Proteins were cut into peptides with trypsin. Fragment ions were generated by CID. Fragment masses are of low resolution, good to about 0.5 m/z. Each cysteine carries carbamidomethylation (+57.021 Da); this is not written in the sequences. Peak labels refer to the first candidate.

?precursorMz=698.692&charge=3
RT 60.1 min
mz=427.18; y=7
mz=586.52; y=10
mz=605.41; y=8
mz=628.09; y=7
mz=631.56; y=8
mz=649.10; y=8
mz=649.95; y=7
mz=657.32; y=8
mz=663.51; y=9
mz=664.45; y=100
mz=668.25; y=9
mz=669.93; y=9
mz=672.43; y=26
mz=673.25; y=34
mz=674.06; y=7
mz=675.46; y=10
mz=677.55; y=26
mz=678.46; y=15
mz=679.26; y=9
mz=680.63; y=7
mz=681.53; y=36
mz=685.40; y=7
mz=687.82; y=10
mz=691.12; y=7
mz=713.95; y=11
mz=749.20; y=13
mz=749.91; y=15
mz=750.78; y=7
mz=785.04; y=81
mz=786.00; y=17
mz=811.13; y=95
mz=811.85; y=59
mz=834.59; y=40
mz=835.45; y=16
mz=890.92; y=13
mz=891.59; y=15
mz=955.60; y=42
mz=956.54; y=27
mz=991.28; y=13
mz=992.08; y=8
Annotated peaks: 427.18: b4, 668.25: b7 or b12++, 685.40: y5-H2O, 713.95: y11++, 785.04: y13++, 834.59: y14++, 890.92: y15++, 955.60: y16++, 991.28: y17++
Proposed sequence: IAELVAAEFFDQGDRERK
How sure: 90%
Modified residues: none; Formula: C92H144N26O30; Bonds covered: 6 of 17; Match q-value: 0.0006; Order not fixed by the main ion series: E8-K18